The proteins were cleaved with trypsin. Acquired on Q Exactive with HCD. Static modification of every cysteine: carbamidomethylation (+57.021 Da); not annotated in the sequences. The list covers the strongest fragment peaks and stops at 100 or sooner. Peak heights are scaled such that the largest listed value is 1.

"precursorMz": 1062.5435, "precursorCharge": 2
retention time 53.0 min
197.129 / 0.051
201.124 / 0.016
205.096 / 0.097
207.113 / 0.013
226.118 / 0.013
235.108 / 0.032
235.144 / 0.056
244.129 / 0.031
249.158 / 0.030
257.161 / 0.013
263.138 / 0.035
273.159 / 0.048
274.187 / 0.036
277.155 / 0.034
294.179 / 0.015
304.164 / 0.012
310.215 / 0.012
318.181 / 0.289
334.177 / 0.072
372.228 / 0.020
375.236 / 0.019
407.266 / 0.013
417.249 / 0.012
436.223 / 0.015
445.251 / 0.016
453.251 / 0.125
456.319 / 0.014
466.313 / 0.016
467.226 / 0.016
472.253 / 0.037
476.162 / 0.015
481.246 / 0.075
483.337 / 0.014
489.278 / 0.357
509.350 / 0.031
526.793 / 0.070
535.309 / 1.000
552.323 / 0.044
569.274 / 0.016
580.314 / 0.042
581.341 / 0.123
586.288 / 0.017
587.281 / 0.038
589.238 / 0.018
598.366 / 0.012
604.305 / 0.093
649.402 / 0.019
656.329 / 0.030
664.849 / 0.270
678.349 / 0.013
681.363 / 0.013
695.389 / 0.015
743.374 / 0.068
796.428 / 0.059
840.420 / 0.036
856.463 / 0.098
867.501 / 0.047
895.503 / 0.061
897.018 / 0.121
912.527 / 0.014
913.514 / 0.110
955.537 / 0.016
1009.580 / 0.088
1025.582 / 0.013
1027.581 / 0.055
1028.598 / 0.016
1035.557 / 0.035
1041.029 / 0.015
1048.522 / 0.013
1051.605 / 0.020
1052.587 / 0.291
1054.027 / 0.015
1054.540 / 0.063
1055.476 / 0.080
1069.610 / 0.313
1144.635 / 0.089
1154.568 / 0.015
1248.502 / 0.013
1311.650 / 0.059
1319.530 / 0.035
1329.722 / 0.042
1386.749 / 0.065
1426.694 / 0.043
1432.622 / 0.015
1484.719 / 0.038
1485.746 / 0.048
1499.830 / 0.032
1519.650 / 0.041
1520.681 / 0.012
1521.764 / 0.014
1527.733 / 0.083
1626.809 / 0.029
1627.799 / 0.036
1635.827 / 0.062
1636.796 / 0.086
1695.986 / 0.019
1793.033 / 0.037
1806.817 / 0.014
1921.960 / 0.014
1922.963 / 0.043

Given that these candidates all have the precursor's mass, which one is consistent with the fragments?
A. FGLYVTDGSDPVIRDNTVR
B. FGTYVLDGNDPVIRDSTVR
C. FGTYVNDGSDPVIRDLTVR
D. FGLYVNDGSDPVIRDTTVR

FGLYVTDGSDPVIRDNTVR, listed as A. Looking at matched b and y ions, we get 13 for A, 5 for B, 3 for C and 6 for D.

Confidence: 99%
Fragment annotation: y9++ 535.309 | y4 489.278 | y9 1069.610 | y9-NH3 1052.587 | b3 318.181 | y12++ 664.849 | a4 453.251 | int(PVIRD) 581.341 | y7-NH3 856.463 | b2 205.096 | y5 604.305 | y14-NH3 1527.733 | b10 1055.476 | b4 481.246 | int(GLY) 334.177 | y9-NH3++ 526.793 | y6-NH3 743.374 | int(YV-CO) 235.144 | int(PV) 197.129 | y13-NH3 1426.694 | b5 580.314 | y5-NH3 587.281 | y4-NH3 472.253 | y15-NH3 isotope 1627.799 | y2 274.187 | int(YV) 263.138 | int(LY) 277.155 | int(LY-CO) 249.158 | y15-NH3 1626.809 | y9-H2O 1051.605 | y3 375.236 | y5-H2O 586.288 | y8-NH3 955.537 | int(VT) 201.124 | int(PVIR) 466.313 | parent-NH3++ 1054.027 | b6 681.363 | y2-NH3 257.161 | int(PVI) 310.215